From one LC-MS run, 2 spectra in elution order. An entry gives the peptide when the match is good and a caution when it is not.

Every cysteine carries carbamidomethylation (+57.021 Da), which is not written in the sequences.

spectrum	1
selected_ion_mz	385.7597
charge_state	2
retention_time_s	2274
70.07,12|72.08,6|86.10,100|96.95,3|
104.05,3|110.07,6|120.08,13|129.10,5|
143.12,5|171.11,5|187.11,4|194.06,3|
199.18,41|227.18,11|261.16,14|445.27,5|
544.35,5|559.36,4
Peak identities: none made
Match: no confident match

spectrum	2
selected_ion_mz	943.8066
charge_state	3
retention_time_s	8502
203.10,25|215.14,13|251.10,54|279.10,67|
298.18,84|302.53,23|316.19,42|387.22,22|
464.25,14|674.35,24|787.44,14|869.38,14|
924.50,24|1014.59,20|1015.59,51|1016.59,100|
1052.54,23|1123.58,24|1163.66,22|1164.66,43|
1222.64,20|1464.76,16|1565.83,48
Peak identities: none made
Match: not identified
A peptide near this m/z would explain some peaks: TTIAMGEESTEITLEVAQHLGDDLVR/3 at m/z 943.47, with b2+ 203.10, b3+ 316.19, b4+ 387.22, y6+ 674.35, y10+ 1123.58, y14+ 1565.83

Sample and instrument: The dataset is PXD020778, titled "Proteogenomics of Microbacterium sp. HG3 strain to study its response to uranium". Origin (species): Microbacterium sp. Sample details: strain: HG3. enzyme=trypsin. Acquired on Q Exactive HF.